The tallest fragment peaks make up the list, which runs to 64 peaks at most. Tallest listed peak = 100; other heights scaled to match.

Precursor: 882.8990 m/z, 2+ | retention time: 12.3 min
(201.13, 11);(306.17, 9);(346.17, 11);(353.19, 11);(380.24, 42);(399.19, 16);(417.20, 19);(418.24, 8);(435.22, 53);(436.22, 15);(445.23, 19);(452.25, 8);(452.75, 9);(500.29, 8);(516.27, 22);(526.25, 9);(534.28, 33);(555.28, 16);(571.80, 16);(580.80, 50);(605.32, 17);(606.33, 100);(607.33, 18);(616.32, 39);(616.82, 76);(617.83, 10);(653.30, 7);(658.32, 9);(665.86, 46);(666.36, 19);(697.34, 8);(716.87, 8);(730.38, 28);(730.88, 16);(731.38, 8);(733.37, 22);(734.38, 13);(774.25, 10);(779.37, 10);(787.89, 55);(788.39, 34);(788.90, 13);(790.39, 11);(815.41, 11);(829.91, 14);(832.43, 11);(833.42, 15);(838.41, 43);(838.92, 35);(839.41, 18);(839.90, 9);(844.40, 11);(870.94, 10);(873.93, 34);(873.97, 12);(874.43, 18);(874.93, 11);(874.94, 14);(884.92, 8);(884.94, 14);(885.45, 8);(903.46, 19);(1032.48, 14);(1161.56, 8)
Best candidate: IHEPEPEAEQAVEDTA
Reliability: almost certain, 99%
PTMs: none; Molecular formula: C74H113N19O31; Error: -0.9 ppm; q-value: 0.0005; From protein: 30 kDa heat shock protein (HSP30, P25619); Residues: 317-332; Organism: Saccharomyces cerevisiae
Fragment matches: {"y3": 306.17, "y4": 435.22, "y5": 534.28, "y6": 605.32, "y7": 733.37, "b3": 380.24, "b5": 606.33, "b7": 832.43, "b8": 903.46, "b8 2+": 452.25, "b9": 1032.48, "b10 2+": 580.80, "b11 2+": 616.32, "b12 2+": 665.86, "b13 2+": 730.38, "b14 2+": 787.89, "b15 2+": 838.41, "y4-H2O": 417.20, "y5-H2O": 516.27, "y8-H2O": 844.40, "b8-H2O": 885.45, "prec-H2O 2+": 873.93, "y4 isotope": 436.22, "b5 isotope": 607.33, "y7 isotope": 734.38}

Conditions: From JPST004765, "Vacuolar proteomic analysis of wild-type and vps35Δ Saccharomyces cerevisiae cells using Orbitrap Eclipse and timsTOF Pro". Biological source: Saccharomyces cerevisiae. Digestion: trypsin. MS2 resolution: low (0.5 m/z tolerance).